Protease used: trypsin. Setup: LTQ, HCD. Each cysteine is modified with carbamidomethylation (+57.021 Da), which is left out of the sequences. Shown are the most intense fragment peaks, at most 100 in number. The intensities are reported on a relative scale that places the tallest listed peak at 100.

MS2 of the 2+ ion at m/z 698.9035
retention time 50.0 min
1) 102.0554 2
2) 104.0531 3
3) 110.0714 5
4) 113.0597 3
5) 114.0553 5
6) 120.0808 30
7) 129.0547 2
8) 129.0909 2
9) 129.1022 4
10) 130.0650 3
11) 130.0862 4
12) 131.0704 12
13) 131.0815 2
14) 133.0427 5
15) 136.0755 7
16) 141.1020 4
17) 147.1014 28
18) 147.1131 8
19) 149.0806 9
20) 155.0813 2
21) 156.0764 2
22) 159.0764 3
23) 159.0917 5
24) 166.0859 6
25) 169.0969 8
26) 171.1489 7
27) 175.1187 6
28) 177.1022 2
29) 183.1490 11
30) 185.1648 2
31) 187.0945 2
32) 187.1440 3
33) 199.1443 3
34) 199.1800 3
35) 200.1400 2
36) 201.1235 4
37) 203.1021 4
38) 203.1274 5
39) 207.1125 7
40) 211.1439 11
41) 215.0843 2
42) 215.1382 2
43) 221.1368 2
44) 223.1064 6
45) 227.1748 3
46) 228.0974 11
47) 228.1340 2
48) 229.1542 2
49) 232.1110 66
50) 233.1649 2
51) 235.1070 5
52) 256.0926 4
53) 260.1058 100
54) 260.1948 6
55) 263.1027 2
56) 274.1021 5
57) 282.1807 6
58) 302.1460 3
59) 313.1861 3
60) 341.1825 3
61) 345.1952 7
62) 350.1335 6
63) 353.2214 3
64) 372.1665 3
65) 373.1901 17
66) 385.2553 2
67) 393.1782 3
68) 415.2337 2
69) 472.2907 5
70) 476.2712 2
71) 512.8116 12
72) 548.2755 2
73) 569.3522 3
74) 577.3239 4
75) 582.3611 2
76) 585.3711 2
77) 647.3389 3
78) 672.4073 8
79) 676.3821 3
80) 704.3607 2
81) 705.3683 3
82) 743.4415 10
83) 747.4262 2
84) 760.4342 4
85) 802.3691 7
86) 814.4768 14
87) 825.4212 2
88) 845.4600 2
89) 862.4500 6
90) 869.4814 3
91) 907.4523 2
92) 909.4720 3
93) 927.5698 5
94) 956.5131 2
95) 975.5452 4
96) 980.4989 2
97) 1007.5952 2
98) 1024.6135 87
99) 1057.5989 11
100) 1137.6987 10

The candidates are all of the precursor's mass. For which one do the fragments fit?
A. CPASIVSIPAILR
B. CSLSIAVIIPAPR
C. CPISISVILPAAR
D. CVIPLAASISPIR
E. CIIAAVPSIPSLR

Option D, CVIPLAASISPIR.

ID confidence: very strong
Peak identities: a1 = 133.04, y1 = 175.12, int(IP-CO) = 183.15, int(SI) = 201.12, int(IP) = 211.14, a2 = 232.11, b2 = 260.11, int(PLA) = 282.18, a3 = 345.20, b3 = 373.19, y3 = 385.26, y4 = 472.29, y10^2 = 512.81, y11^2 = 569.35, y5 = 585.37, y6 = 672.41, y7 = 743.44, y8 = 814.48, y9 = 927.57, y10-NH3 = 1007.60, y10 = 1024.61, y11 = 1137.70
Probable second peptide in the scan: ASDFLDAVSETIK (2+, m/z 698.35): y1 = 147.11, b2 = 159.08, y2 = 260.19, b3 = 274.10, y6 = 676.38, y7 = 747.43, y8 = 862.45